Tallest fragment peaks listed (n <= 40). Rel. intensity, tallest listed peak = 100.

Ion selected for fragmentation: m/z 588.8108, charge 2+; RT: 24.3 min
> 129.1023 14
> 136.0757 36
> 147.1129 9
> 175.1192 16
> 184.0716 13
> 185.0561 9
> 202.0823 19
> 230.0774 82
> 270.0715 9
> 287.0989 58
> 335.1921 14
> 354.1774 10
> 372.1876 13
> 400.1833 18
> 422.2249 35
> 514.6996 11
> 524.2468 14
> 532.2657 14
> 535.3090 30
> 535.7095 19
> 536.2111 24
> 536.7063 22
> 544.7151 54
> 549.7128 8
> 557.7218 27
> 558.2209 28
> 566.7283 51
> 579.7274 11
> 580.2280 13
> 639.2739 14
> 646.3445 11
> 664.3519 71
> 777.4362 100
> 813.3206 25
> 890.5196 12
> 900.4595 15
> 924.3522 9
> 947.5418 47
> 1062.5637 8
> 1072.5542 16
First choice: NDGLIEISSTK
Confidence: 0.99
Modifications: none
Theoretical neutral mass: 1175.6034 Da
Cleavages seen: 9 of 10
From protein: Coproporphyrinogen-III oxidase (Celly_2211, F0RFQ7)
Species: Cellulophaga lytica
Observed mass: 1175.607 Da
Explained peaks: y1-H2O 129.1023, y1 147.1129, a2 202.0823, b2 230.0774, b3-NH3 270.0715, b3 287.0989, y3 335.1921, a4 372.1876, b4 400.1833, y4 422.2249, y5 535.3090, y6-H2O 646.3445, y6 664.3519, y7 777.4362, y8 890.5196, y9 947.5418, y10 1062.5637

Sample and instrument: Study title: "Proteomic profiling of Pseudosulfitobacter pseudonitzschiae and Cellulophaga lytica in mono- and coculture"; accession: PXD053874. Species in the dataset: Cellulophaga lytica and Pseudosulfitobacter pseudonitzschiae. Digest: trypsin. Spectra were recorded on Orbitrap Exploris 480 using HCD fragmentation.